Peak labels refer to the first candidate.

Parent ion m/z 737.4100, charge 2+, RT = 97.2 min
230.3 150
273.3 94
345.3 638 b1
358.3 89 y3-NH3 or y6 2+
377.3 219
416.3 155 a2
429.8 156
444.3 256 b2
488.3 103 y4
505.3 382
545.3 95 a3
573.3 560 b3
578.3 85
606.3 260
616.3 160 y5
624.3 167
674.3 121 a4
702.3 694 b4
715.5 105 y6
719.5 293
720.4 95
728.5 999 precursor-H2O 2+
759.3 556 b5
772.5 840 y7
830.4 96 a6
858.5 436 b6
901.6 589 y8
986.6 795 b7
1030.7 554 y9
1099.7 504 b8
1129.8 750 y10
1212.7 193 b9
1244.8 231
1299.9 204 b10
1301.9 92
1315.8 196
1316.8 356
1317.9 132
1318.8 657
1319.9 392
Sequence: [TMT6plex]-DVEEGVQILSR
Confidence in the match: 99%
Close rivals: none close
PTMs: a TMT 6/10/11-plex tag on the N-terminus
Calculated monoisotopic mass: 1472.8038 Da
Matched intensity: 71%
Bond coverage: 10 of 10
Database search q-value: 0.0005
From protein: Acetyl-CoA synthetase (PAPYR_1269, A0ABQ8UX06)
Organism: Paratrimastix pyriformis
Neutral mass: 1472.805 Da

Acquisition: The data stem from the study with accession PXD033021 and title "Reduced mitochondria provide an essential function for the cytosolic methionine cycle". Taxonomy: Paratrimastix pyriformis. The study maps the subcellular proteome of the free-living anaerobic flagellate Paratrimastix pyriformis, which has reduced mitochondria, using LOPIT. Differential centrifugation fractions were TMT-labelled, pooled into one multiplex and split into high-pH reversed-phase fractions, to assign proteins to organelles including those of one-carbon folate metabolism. Experimental condition: material: cells; tmt channels: differential centrifugation subcellular fractions (LOPIT). Proteins were cut into peptides with trypsin. Precursors were fragmented using CID; instrument: Orbitrap Fusion. Low-resolution MS/MS; allow 0.5 m/z on fragment masses.